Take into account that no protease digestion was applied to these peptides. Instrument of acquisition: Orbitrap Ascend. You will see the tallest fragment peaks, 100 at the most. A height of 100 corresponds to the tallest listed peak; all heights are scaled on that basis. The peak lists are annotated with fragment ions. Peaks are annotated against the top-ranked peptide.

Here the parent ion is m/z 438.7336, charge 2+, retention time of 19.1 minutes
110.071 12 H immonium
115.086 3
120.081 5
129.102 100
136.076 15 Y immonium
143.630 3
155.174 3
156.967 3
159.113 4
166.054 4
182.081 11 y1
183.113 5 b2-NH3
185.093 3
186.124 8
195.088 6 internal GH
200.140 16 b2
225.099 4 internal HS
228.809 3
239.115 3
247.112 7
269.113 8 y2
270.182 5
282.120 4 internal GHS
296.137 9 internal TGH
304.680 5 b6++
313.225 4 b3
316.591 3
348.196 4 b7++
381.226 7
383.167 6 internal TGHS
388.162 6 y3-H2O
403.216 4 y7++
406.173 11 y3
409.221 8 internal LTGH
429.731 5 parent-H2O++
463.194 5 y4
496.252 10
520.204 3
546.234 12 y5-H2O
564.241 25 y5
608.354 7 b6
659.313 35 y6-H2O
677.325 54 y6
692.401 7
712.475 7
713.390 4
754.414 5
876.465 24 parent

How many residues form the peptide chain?
8 amino acid residues.

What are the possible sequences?
1. AKLTGHSY (confidence 99%)

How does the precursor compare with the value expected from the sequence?
m/z (calc) = 438.7323; error = +2.9 ppm.

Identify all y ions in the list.
y1, y2, y3, y4, y5, y6 and y7.

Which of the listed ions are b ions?
b2, b3, b6 and b7.

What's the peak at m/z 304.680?
m/z 304.680 corresponds to b6++, i.e. the first 6 residues (AKLTGH), charge 2+.